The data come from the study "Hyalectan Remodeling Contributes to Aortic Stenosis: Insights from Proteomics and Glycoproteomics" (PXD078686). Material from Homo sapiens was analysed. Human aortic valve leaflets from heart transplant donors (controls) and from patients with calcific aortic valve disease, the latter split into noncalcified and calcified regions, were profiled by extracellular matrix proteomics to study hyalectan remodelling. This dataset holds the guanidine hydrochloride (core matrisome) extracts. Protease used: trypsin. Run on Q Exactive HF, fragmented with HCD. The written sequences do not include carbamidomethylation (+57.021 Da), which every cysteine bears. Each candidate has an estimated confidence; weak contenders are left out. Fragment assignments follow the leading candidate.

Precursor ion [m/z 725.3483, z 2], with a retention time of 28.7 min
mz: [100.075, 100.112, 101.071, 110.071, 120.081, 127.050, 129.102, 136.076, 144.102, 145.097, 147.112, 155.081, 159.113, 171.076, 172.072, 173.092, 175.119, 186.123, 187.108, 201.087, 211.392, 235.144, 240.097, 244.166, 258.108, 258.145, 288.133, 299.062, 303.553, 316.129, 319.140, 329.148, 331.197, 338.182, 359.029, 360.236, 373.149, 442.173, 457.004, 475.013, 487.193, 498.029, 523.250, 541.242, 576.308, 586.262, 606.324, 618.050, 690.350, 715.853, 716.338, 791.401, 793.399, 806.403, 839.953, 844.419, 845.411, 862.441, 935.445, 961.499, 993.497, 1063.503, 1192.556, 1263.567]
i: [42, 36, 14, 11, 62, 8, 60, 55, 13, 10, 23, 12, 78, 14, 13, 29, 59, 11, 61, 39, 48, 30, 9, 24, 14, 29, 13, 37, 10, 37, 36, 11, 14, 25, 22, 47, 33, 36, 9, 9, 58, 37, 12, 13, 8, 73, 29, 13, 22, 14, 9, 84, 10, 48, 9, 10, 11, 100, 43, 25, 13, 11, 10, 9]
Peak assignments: 147.11 = y1 +K, 244.17 = y2 +P, 331.20 = y3 +S, 606.32 = y5 +FQ, 806.40 = y7 +AE, 935.45 = y8 +E, 1063.50 = y9 +Q, 1192.56 = y10 +E, 187.11 = b2 +SV, 258.15 = b3 +A, 129.10 = y1-H2O, 523.25 = y9-H2O^2, 159.11 = a2, 716.34 = precursor-H2O^2, 329.15 = int(AEQ), 101.07 = Imm-Q, 120.08 = Imm-F
Hits:
1. SVAEQEAEFQSPK (99%)
Precursor error: +2.6 ppm
Backbone bonds with an ion: 9 of 12
Protein match: Inter-alpha-trypsin inhibitor heavy chain H4 (ITIH4, Q14624)
Taxon: Homo sapiens
Order taken from the database: S1-V2, A7-E8, F9-Q10